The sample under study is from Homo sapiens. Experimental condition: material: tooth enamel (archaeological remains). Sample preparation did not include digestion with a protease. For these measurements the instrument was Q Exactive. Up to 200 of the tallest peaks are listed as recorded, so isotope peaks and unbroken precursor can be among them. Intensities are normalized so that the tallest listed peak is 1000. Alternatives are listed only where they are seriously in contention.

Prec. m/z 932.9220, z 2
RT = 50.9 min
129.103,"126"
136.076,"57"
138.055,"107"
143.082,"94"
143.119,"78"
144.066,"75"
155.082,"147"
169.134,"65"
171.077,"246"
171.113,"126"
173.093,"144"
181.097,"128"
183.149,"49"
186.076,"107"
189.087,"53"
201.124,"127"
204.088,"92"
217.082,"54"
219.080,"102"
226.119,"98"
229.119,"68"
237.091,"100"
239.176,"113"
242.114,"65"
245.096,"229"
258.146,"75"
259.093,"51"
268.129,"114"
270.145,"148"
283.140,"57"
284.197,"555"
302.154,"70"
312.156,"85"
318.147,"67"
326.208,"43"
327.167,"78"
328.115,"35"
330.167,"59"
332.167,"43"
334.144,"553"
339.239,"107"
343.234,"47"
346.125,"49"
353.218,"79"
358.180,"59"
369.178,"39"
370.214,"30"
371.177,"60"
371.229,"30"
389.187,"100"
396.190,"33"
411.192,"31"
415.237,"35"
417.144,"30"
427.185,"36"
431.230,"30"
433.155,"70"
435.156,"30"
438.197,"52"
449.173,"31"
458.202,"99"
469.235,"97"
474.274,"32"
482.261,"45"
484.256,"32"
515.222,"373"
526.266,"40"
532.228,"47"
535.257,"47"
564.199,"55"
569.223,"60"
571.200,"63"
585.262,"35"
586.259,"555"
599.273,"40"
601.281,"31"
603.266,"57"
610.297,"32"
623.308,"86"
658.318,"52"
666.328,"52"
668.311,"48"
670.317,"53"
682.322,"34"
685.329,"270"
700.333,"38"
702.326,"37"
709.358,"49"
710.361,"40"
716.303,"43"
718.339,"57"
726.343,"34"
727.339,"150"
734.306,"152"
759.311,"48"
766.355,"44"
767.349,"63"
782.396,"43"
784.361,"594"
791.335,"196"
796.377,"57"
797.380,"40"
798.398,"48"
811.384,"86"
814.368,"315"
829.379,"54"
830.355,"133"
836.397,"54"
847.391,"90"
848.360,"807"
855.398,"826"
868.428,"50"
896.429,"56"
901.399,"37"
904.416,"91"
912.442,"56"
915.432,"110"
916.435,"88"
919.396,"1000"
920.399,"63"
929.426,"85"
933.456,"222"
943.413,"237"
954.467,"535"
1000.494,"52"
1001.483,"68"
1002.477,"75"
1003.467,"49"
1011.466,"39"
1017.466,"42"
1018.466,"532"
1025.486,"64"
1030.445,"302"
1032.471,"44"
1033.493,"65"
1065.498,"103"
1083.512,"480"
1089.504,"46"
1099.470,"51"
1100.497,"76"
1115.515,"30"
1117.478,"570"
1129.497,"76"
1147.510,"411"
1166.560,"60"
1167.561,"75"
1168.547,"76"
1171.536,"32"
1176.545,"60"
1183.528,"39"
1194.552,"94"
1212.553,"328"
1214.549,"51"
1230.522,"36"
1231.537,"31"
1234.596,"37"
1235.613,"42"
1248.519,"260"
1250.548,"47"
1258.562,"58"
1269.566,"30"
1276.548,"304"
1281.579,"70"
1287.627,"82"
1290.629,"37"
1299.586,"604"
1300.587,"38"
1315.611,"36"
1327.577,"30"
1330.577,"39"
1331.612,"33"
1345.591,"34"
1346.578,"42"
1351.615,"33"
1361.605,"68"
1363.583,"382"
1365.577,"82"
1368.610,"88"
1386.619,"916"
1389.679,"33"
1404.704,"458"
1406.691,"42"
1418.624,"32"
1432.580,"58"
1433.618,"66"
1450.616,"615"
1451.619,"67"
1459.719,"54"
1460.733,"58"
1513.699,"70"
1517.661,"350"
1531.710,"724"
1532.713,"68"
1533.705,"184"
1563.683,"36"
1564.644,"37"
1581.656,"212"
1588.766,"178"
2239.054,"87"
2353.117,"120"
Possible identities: {"LGIMSSEEVAGGREDPM[+15.9949]A": "firm"}
Modified residues: oxidation on M17; Chemical formula: C75H125N21O30S2; Precursor mass error: -2.6 ppm; Matched intensity: 52%; Backbone bonds with an ion: 14 of 17; Source protein: Ameloblastin (AMBN, Q9NP70); Position in protein: 257-274; Organism: Homo sapiens; Order not fixed by the main ion series: L1-G2, G12-R13, M17-A18
Matched peaks: 143.119: a2, 171.113: b2, 173.093: y2-CH4SO, 219.080: y2-H2O, 237.091: y2, 270.145: y3-CH4SO, 284.197: b3, 302.154: internal GIM, 328.115: internal SEE-H2O, 332.167: internal IMS, 334.144: y3, 346.125: internal SEE, 389.187: internal GIMS, 415.237: b4, 433.155: internal SSEE, 435.156: internal MSSE, 449.173: y4, 458.202: internal GRED, 484.256: b5-H2O, 670.317: y6-CH4SO, 700.333: b7-H2O, 716.303: y6-H2O, 718.339: b7, 727.339: y7-CH4SO, 766.355: b15++, 784.361: y8-CH4SO, 791.335: y7, 829.379: b8-H2O, 830.355: y8-H2O, 847.391: b8, 848.360: y8, 855.398: y9-CH4SO, 919.396: y9, 920.399: y9 isotope, 954.467: y10-CH4SO, 1018.466: y10, 1083.512: y11-CH4SO, 1129.497: y11-H2O, 1147.510: y11, 1212.553: y12-CH4SO, 1276.548: y12, 1287.627: b13, 1299.586: y13-CH4SO, 1300.587: y13-CH4SO isotope, 1363.583: y13, 1386.619: y14-CH4SO, 1450.616: y14, 1451.619: y14 isotope, 1513.699: b15-H2O, 1517.661: y15-CH4SO, 1531.710: b15, 1532.713: b15 isotope, 1581.656: y15